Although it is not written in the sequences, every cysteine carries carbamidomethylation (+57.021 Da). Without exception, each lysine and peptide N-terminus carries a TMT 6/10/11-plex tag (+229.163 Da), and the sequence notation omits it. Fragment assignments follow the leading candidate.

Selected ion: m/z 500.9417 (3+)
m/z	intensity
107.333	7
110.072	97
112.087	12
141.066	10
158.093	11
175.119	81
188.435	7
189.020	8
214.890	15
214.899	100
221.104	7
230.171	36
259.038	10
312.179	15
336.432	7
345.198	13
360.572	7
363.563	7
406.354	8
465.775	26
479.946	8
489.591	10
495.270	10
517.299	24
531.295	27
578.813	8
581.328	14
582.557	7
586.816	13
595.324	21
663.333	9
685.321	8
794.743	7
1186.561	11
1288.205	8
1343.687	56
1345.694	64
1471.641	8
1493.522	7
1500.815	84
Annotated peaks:
110.072	imm H
112.087	imm R-17
158.093	y1-17
175.119	y1
230.171	tag ion
312.179	y2
345.198	b1
465.775	b4(2+)
495.270	parent-17(3+)
531.295	b5(2+)
578.813	y7(2+)
586.816	b6-17(2+)
595.324	b6(2+)
685.321	y5
1500.815	parent
Rank 1: DKNNMQHR
ID confidence: almost certain, 99%
PTMs: only the fixed ones | Mass error: -0.0 ppm | Matched intensity: 52% | Backbone bonds with an ion: 6 of 7 | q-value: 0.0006 | From protein: Heterogeneous nuclear ribonucleoprotein H3 (HNRNPH3, P31942) | Position in protein: 254-261 | Organism: Homo sapiens | Order taken from the database: K2-N3

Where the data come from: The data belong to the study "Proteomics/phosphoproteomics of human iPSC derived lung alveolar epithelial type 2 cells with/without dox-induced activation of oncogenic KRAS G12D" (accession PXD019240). Species of origin: Homo sapiens. Recorded for this sample: strain: iPSC line with NKX2-1 GFP and SFTPC tdTomato reporters; material: iPSC-derived alveolar epithelial type 2 cells; genotype: doxycycline-inducible KRAS G12D in AAVS1; extract: whole proteome; tmt mix: doxycycline vs vehicle. Enzymatic digestion was performed using trypsin. The instrument used was Q Exactive HF-X. Peaks come from MaxQuant's processed lists, in which most multiply charged fragments are given as 1+.